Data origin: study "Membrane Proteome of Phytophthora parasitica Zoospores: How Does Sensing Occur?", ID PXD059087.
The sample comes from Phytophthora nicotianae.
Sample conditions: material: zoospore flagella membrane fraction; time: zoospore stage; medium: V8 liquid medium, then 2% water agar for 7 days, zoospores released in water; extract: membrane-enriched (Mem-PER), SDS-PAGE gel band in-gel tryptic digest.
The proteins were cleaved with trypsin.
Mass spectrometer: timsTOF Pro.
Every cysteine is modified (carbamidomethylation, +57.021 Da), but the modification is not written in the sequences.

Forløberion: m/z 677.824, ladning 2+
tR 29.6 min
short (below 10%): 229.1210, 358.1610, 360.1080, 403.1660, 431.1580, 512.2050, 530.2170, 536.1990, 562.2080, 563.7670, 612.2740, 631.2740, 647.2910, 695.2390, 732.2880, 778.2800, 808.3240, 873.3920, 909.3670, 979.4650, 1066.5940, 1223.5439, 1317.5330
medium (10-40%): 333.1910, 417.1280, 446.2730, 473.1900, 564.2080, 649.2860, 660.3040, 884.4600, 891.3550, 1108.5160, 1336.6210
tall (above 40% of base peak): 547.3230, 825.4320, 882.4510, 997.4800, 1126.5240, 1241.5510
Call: IDEDGFMTITGR
Est. probability: 0.99
Modified residues: none; Molecular formula: C57H91N15O21S; Calculated monoisotopic mass: 1353.6235 Da; Bonds covered: 8 of 11
Fragment matches:
b2+	229.12
y3+	333.19
b3+	358.16
internal DED	360.11
internal DEDG	417.13
y4+	446.27
b4+	473.19
b5-H2O+	512.21
b5+	530.22
y5+	547.32
y10++	563.77
y11-H2O++	612.27
b7+	808.32
y7+	825.43
y8+	882.45
b8-H2O+	891.36
b8+	909.37
y9-H2O+	979.47
y9+	997.48
y10-H2O+	1108.52
y10+	1126.52
y11-H2O+	1223.54
y11+	1241.55